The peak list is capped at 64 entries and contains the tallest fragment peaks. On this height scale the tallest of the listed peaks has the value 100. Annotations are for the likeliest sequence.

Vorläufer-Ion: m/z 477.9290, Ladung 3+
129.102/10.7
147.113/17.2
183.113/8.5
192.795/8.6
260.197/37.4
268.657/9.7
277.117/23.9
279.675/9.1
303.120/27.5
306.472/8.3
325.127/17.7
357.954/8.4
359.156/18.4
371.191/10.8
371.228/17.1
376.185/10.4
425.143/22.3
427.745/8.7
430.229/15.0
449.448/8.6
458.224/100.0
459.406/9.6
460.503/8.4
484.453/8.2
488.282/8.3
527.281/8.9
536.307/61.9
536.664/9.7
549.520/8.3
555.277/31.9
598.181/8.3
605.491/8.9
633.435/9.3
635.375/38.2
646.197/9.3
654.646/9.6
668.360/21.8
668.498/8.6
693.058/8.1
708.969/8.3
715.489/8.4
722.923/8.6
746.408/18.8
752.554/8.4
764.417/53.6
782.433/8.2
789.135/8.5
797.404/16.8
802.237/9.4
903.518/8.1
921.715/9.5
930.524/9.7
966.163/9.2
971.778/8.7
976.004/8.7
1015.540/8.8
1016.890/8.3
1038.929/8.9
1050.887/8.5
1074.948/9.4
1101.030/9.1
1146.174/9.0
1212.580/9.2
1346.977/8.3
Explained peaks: 147.113: y1 +K, 260.197: y2 +L, 536.307: y4 +FE, 268.657: y4 2+, 635.375: y5 +V, 764.417: y6 +E, 359.156: b3 +DKD, 458.224: b4 +V, 555.277: b5 +P, 668.360: b6 +L, 797.404: b7 +E, 129.102: y1-H2O, 371.228: y3-H2O, 746.408: y6-H2O, 430.229: a4, 527.281: a5, 277.117: int. FE, 376.185: int. EVF
ID: DKDVPLEVFELK
Probability correct: 99%
PTMs: none
Molecular formula: C66H106N14O21
Calculated monoisotopic mass: 1430.7657 Da
Matched intensity: 53%
Cleavages seen: 8 of 11
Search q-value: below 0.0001
Protein's organism: Chlamydomonas reinhardtii
Observed mass: 1430.765 Da
Order not shown by the fragments: D1-D3, F9-E10

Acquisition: The specimen is from Chlamydomonas reinhardtii. Sample conditions: material: soluble secretome of mating gametes; extract: SDS-PAGE gel slice, tryptic digest. Proteins were digested with trypsin. Mass spectrometer: Orbitrap Fusion.